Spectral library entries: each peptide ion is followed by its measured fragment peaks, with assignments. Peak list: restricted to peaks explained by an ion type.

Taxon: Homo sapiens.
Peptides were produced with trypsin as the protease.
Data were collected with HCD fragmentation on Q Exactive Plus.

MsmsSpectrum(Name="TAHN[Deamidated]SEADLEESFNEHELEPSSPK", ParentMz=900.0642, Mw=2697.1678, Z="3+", mz=[110.071,120.081,129.103,147.113,226.155,244.165,253.093,292.142,310.150,331.198,425.177,515.282,641.252,644.321,707.335,750.860,757.409,827.316,842.707,879.895,886.454,894.063,894.392,936.440,940.396,971.393,1023.507,1027.932,1029.461,1069.451,1092.470,1093.977,1128.995,1137.508,1152.552,1186.021,1195.023,1198.492,1219.514,1266.600,1413.647,1500.699], intensity=[669,236,89,97,125,620,134,111,619,115,226,684,66,167,75,143,235,150,999,67,170,190,433,107,108,160,196,89,83,74,282,119,68,224,103,112,408,87,100,111,86,92], label=["imm H","imm F","y(1)-H2O","y(1)","y(2)-H2O","y(2)","internal HN[Deamidated]","b(3)-H2O","b(3)","y(3)","b(4)","y(5)","b(6)","y(6)","y(12)(2+)","y(13)(2+)","y(7)","b(8)","y(22)(3+)","y(15)(2+)","y(8)","precursor-H2O(3+)","precursor-NH3(3+)","y(16)(2+)","b(9)","b(17)(2+)","y(9)","b(18)(2+)","y(18)(2+)","b(10)","b(19)(2+)","y(19)(2+)","y(20)-NH3(2+)","y(20)(2+)","y(10)","y(21)-H2O(2+)","y(21)(2+)","b(11)","b(22)-NH3(2+)","y(11)","y(12)","y(13)"])
Confidence: very high, 99%

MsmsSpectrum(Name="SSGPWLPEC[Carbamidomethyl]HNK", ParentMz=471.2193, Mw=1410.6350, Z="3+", mz=[110.071,129.102,130.086,147.076,147.113,157.061,159.092,175.072,214.082,341.162,392.671,394.190,398.219,515.230,558.244,687.290,784.341,897.430], intensity=[696,751,190,330,325,126,208,129,115,259,250,152,99,78,108,113,999,171], label=["imm H","y(1)-H2O","y(1)-NH3","a(2)","y(1)","b(2)-H2O","imm W","b(2)","b(3)-H2O","internal GPW","y(6)(2+)","y(9)(3+)","y(3)","b(5)","y(4)","y(5)","y(6)","y(7)"])
Confidence: very high, 99%

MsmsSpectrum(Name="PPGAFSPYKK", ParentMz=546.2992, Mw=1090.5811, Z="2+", mz=[120.081,129.102,130.086,136.075,147.113,226.118,257.197,275.207,470.233,497.772,535.321,537.284,539.266,557.267,622.353,769.411,789.385,799.374,817.383,897.481,945.484,994.537], intensity=[122,999,166,169,296,63,49,80,51,564,65,88,57,131,43,61,100,43,224,239,154,358], label=["imm F","y(1)-H2O","y(1)-NH3","imm Y","y(1)","internal PGA","y(2)-H2O","y(2)","b(5)","y(9)(2+)","y(4)","precursor-H2O(2+)","b(6)-H2O","b(6)","y(5)","y(6)","a(8)","b(8)-H2O","b(8)","y(8)","b(9)","y(9)"])
Confidence: very high, 99%

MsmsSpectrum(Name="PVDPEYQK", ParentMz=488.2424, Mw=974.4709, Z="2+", mz=[129.102,130.086,136.076,147.113,169.134,197.128,258.145,312.156,342.130,438.234,479.236,538.253,664.330,779.353,878.417], intensity=[872,392,381,617,999,313,114,301,214,178,81,116,960,468,299], label=["y(1)-H2O","y(1)-NH3","imm Y","y(1)","a(2)","b(2)","y(2)-NH3","b(3)","internal DPE","y(3)","precursor-H2O(2+)","b(5)","y(5)","y(6)","y(7)"])
Confidence: very high, 98%